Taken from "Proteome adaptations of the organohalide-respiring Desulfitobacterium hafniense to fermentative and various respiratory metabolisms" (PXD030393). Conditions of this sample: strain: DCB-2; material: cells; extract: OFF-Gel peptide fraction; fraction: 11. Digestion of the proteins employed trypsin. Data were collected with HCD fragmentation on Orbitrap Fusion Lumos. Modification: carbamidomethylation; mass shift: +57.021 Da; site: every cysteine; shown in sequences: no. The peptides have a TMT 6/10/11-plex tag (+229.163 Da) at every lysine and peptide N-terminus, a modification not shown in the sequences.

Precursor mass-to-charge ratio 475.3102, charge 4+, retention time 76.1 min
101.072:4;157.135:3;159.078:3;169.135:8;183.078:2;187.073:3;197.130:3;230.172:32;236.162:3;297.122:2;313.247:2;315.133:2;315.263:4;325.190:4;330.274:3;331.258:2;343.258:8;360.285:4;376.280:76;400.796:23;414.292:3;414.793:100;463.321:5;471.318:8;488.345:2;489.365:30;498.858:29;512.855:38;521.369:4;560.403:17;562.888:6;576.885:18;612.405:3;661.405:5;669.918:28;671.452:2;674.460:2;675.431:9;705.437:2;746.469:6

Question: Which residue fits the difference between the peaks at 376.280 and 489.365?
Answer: Peak-to-peak difference 113.085; matches leucine or isoleucine (L/I), residue mass 113.084.

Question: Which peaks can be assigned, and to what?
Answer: 101.07 -> imm Q, 159.08 -> int AD-CO, 169.14 -> int PV-CO, 187.07 -> int AD, 197.13 -> int PV, 230.17 -> tag ion, 315.13 -> int QAD, 315.26 -> a1, 325.19 -> int PVQ, 343.26 -> b1, 376.28 -> y1, 414.79 -> b3++, 463.32 -> b4++, 471.32 -> b2, 489.37 -> y2, 512.86 -> b5++, 560.40 -> y3, 576.89 -> b6++, 612.41 -> b7++, 661.41 -> b8-NH3++, 669.92 -> b8++, 675.43 -> y4, 705.44 -> b9++, 746.47 -> y5

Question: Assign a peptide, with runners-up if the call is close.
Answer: IQKPVQADALK, probability 99%

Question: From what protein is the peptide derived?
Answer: Putative cell wall binding repeat 2-containing protein (Dhaf_4483, B8FWI6), residues 722 to 732.

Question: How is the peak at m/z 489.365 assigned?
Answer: m/z 489.365: y2, the last 2 residues (LK), charge 1+.

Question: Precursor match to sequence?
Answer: The mass error is +7.8 ppm, as the calculated m/z is 475.3065.